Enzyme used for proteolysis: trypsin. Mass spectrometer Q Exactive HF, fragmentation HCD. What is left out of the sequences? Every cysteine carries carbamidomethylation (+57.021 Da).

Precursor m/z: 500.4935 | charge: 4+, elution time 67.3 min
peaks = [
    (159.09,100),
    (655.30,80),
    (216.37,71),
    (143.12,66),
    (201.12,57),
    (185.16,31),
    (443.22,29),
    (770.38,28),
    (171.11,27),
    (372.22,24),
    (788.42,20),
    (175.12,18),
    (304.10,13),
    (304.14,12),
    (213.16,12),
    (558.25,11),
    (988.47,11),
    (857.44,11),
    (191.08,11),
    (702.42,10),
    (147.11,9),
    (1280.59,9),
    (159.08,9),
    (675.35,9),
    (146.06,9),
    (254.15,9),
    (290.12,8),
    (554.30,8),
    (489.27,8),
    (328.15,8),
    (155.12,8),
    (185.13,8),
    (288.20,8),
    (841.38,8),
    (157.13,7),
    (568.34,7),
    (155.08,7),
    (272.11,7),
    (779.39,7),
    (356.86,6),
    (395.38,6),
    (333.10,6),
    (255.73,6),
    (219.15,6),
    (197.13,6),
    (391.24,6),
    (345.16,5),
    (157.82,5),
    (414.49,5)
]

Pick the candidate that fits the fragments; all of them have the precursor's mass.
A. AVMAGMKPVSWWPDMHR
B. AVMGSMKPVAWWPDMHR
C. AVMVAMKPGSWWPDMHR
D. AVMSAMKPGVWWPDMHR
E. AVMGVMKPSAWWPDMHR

Chosen: D (AVMSAMKPGVWWPDMHR). Ion matches (b and y): 7 for A, 7 for B, 7 for C, 9 for D and 7 for E.

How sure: very high
Fragment matches: y1 175.12 | y3 443.22 | y4 558.25 | y5 655.30 | y5^2 328.15 | y6 841.38 | y10 1280.59 | y12^2 770.38 | b2 171.11 | a2 143.12 | int PG 155.08 | int SA 159.08 | int PGV 254.15 | int MSA-H2O 272.11 | int MSA 290.12 | imm. W 159.09